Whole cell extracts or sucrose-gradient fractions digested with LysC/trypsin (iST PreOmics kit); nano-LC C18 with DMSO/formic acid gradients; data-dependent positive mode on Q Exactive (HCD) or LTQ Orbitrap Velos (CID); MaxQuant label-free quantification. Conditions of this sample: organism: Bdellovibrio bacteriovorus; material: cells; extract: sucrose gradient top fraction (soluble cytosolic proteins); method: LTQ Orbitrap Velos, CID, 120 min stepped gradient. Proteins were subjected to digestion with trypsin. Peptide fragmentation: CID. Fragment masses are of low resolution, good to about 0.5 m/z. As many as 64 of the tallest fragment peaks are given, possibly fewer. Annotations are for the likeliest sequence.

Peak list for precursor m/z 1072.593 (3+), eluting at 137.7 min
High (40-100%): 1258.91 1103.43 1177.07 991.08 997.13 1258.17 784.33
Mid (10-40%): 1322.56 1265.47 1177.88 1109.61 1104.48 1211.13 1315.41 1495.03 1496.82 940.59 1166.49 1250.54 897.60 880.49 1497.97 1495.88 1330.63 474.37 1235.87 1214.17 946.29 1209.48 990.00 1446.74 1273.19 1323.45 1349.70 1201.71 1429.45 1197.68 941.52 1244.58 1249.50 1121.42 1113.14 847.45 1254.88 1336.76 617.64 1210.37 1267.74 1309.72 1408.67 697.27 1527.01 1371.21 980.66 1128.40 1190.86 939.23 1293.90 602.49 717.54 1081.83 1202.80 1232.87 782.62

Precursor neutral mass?
Result 3214.757 Da; calc: (m/z − 1.00728) × 3.

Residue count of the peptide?
Its length is 28 residues.

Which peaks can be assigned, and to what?
- y20++, 1103.43
- y21++, 1177.07
- y26+++, 997.13
- y22++, 1258.17
- y23++, 1322.56
- y26++, 1495.03
- y13, 1496.82
- y17++, 940.59
- b21++, 1250.54
- y8, 880.49
- y13 M+1, 1497.97
- y25++, 1446.74
- y12, 1349.70
- b7-NH3, 847.45
- b11, 1336.76
- y6, 602.49
- y7, 717.54

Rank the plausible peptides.
NLPTFKYFPVEGLNVFDLLKYDAAVITK - near certain, 99%

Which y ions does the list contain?
y6, y7, y8, y12, y13, y17, y20, y21, y22, y23, y25 and y26.

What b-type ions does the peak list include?
b11 and b21.